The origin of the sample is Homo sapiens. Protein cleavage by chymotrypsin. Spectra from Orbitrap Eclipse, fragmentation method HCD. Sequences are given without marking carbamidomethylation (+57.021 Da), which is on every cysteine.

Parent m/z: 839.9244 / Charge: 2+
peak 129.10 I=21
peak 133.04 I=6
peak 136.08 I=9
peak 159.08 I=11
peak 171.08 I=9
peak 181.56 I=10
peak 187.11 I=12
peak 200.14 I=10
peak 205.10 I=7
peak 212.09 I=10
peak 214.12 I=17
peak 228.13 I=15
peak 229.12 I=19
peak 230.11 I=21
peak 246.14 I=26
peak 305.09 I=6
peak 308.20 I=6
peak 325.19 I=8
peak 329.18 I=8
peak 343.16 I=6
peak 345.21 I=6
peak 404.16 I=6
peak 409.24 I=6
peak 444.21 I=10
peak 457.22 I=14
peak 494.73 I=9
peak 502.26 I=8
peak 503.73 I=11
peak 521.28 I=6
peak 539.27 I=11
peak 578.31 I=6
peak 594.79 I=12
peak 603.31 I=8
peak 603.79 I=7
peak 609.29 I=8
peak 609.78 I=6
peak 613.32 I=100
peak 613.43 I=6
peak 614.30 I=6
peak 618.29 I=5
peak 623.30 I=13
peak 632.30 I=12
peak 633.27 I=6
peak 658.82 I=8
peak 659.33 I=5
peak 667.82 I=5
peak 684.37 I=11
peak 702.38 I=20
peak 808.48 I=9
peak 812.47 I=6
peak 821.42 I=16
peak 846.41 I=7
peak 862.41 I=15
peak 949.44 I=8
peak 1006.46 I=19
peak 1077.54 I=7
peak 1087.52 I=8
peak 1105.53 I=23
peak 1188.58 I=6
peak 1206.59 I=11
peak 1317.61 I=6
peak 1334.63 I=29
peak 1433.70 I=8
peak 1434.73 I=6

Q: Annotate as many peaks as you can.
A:
246.14,y2 +NL
345.21,y3 +V
159.08,b2 +TG
502.26,b5 +TKN
603.31,b6 +T
702.38,b7 +V
862.41,b8 +C
949.44,b9 +S
1006.46,b10 +G
503.73,b10(2+)
1105.53,b11 +V
1206.59,b12 +T
603.79,b12(2+)
632.30,b13(2+) +G
1334.63,b14 +A
667.82,b14(2+)
1433.70,b15 +V
228.13,y2-H2O
229.12,y2-NH3
684.37,b7-H2O
494.73,b10-H2O(2+)
1087.52,b11-H2O
1188.58,b12-H2O
594.79,b12-H2O(2+)
623.30,b13-H2O(2+)
1317.61,b14-NH3
658.82,b14-H2O(2+)
1077.54,a11
214.12,VN internal
230.11,TGA internal
305.09,CSG internal
329.18,VTGA internal
404.16,VCSG internal
133.04,immonium C(cam)

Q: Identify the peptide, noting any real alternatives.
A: TGTKNTVCSGVTGAVNL (99%)

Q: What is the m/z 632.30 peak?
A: m/z 632.30 is due to b13(2+), that is, the first 13 residues (TGTKNTVCSGVTG), charge 2+.

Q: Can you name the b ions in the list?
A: b2, b5, b6, b7, b8, b9, b10, b11, b12, b13, b14 and b15.

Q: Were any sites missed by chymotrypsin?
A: None were missed.

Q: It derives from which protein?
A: Perilipin-4 (PLIN4, Q96Q06), residues 364 to 380.